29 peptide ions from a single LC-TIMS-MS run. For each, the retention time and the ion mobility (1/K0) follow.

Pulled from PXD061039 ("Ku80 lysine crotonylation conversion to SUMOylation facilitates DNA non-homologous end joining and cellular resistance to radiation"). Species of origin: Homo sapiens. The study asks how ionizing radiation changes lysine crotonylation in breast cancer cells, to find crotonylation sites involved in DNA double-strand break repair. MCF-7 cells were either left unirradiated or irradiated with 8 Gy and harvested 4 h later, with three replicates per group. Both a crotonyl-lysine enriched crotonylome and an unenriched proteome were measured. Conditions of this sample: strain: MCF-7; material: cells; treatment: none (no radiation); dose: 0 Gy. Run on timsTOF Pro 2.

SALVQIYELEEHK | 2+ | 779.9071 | 40.8 min | 1.075
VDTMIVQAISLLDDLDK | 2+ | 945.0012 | 88.6 min | 1.183
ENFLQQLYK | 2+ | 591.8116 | 49.0 min | 0.911
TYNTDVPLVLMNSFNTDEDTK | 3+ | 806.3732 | 74.4 min | 0.949
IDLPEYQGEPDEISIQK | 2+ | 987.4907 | 50.4 min | 1.159
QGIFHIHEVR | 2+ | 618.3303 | 13.0 min | 0.973
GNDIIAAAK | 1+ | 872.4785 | 10.2 min | 1.113
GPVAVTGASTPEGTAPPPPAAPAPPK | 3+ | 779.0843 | 32.7 min | 1.116
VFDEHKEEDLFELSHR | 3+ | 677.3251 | 30.9 min | 0.946
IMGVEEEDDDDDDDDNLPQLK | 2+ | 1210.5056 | 48.1 min | 1.244
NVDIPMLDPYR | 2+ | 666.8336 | 57.7 min | 0.940
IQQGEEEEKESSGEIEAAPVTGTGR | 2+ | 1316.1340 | 17.8 min | 1.296
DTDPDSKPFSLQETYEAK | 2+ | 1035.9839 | 31.9 min | 1.174
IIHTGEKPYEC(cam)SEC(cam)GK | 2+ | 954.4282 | 6.0 min | 1.123
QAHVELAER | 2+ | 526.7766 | 5.4 min | 0.898
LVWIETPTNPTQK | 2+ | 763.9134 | 43.1 min | 1.031
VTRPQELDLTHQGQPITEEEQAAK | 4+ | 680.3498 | 26.6 min | 0.951
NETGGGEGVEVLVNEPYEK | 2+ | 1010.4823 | 39.6 min | 1.166
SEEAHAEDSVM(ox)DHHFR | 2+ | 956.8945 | 6.3 min | 1.138
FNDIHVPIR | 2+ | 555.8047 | 24.6 min | 0.905
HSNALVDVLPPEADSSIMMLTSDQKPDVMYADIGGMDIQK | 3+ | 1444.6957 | 80.1 min | 1.207
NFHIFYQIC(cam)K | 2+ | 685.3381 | 37.9 min | 0.984
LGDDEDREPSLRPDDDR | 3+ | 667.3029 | 11.9 min | 0.849
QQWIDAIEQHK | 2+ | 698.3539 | 29.2 min | 0.999
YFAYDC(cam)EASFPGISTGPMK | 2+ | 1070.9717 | 59.6 min | 1.205
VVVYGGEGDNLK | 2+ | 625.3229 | 18.1 min | 0.956
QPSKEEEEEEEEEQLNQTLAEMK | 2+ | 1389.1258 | 45.2 min | 1.326
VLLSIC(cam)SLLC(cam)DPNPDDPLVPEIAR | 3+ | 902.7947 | 85.2 min | 0.976
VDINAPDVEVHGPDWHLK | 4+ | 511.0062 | 44.1 min | 0.817